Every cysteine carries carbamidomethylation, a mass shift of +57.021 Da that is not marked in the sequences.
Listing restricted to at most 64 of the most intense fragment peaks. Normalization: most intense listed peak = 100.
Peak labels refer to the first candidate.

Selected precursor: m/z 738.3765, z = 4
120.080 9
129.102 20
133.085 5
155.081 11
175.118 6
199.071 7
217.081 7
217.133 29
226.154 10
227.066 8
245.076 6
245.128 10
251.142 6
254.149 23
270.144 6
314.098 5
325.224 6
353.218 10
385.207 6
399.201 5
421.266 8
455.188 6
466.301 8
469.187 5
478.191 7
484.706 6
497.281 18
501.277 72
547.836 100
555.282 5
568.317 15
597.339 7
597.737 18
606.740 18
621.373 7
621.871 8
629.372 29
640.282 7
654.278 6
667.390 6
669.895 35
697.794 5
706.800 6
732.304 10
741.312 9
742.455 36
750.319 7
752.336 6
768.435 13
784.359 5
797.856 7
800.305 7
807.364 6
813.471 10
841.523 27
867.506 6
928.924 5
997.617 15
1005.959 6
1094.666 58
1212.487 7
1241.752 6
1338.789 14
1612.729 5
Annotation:
175.118 → y1
501.277 → y5
251.142 → y5^2
629.372 → y6
742.455 → y7
841.523 → y8
421.266 → y8^2
997.617 → y10
1094.666 → y11
547.836 → y11^2
1241.752 → y12
621.373 → y12^2
1338.789 → y13
669.895 → y13^2
813.471 → y16^2
245.076 → b2
478.191 → b8^2
1212.487 → b11
606.740 → b11^2
706.800 → b13^2
750.319 → b14^2
1612.729 → b15
928.924 → b17^2
1005.959 → b19^2
245.128 → y2-17
227.066 → b2-18
314.098 → b3-18
800.305 → b7-18
469.187 → b8-18^2
597.737 → b11-18^2
654.278 → b12-18^2
697.794 → b13-18^2
741.312 → b14-18^2
797.856 → b15-18^2
217.081 → a2
155.081 → int PG
226.154 → int KP
254.149 → int PGV
353.218 → int PGVV
385.207 → int SSLP
399.201 → int PFPG
466.301 → int PGVVL
597.339 → int PFPGVV
120.080 → immonium F
621.871 → y12^2 isotope
Sequences that fit:
1) EDSENKDHAGEISSLPFPGVVLKPAASR: 99%
PTMs: none
Elemental formula: C128H204N36O44
Theoretical neutral mass: 2949.4832 Da
Precursor error: -2.1 ppm
Matched intensity: 79%
Backbone bonds with an ion: 16 of 27
Stretches of unproven order: E1-D2, S3-H8, A9-E11, P24-S27

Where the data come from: Sample from Homo sapiens. The sample: clinical group: histologically normal; time: adult; material: CD8+ T cells; extract: SDS-PAGE gel protein fractionation; method: gel fractionation, LTQ Orbitrap Elite; fraction: 08. Peptides were produced with trypsin as the protease. The technique used to fragment the peptides was HCD.